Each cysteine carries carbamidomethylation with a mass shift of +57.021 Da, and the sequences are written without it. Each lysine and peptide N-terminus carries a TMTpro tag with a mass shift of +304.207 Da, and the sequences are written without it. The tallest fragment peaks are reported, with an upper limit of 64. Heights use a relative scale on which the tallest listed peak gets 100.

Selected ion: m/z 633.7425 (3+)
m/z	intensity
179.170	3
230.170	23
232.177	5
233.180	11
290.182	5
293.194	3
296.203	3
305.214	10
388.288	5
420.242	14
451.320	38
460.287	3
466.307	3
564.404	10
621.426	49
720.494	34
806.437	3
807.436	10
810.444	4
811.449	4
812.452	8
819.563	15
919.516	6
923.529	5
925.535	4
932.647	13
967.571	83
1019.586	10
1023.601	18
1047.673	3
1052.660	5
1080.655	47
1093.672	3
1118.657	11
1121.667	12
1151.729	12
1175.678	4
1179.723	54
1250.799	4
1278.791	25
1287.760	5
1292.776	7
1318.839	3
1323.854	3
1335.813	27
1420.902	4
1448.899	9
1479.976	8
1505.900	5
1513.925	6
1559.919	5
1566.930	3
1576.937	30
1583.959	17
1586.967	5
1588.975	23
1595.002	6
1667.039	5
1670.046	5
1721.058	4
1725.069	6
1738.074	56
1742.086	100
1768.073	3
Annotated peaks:
451.320  y1 +K
564.404  y2 +I
621.426  y3 +G
720.494  y4 +V
819.563  y5 +V
932.647  y6 +I
1047.673  y7 +D
1479.976  y8 +K
420.242  b1 +D
967.571  b3 +KD
1080.655  b4 +I
1179.723  b5 +V
1278.791  b6 +V
1335.813  b7 +G
1448.899  b8 +I
1052.660  a4
1151.729  a5
1250.799  a6
1420.902  a8
305.214  cleaved tag
Candidates, best first:
1. DKDIVVGIK (confidence 99%)
Theoretical neutral mass: 1898.2022 Da | Precursor error: +1.8 ppm | Backbone bonds with an ion: 8 of 8 | Protein match: Fructose-bisphosphate aldolase (ALDOC, A0A9F2RCU9) | Order not fixed by the main ion series: none

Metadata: Sample from Python bivittatus. Sample conditions: material: heart ventricle tissue; mixed: pooled feeding timepoints (TMT multiplex). Enzymatic digestion was performed using trypsin. What were the spectra measured on? Q Exactive HF-X. Note that fragments of known charge are reported as if singly charged.